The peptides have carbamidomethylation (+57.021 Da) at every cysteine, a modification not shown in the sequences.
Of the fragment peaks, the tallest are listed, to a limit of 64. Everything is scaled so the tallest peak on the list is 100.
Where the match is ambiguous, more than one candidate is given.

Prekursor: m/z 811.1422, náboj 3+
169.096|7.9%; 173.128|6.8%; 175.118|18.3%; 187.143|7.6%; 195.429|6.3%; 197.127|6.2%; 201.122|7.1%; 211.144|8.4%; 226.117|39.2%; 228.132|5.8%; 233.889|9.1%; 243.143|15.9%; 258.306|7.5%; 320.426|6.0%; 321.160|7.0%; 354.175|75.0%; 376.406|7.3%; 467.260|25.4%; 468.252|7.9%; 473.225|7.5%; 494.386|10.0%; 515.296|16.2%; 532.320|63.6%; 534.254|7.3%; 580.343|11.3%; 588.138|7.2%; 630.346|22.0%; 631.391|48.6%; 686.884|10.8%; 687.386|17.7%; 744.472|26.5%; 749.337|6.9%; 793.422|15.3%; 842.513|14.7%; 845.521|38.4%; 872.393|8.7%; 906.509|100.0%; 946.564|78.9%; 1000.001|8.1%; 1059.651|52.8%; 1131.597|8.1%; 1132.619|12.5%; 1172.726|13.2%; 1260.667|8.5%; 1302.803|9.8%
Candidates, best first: {"KLYM(+15.99)QLIPQQLLTTLVPLFR": "99%"}
Modifications: oxidation on M4 | Molecular formula: C115H191N27O28S | Precursor error: -1.0 ppm | Intensity explained: 78% | From protein: Prostate tumor-overexpressed gene 1 protein (PTOV1, Q86YD1) | Neutral mass: 2430.405 Da
Fragment annotation:
* 175.118 = y1
* 197.127 = internal-VP
* 211.144 = internal-IP
* 226.117 = internal-PQ
* 354.175 = internal-PQQ
* 467.260 = internal-IPQQ
* 515.296 = y4-NH3
* 532.320 = y4
* 580.343 = internal-PQQLL
* 630.346 = b10 2+
* 631.391 = y5
* 686.884 = b11 2+
* 687.386 = b11 2+ isotope
* 744.472 = y6
* 793.422 = b6
* 842.513 = b7-CH4SO
* 845.521 = y7
* 906.509 = b7
* 946.564 = y8
* 1059.651 = y9
* 1172.726 = y10

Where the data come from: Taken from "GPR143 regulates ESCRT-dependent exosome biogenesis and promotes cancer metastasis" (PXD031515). The sample originates from Homo sapiens. Instrument: Q Exactive.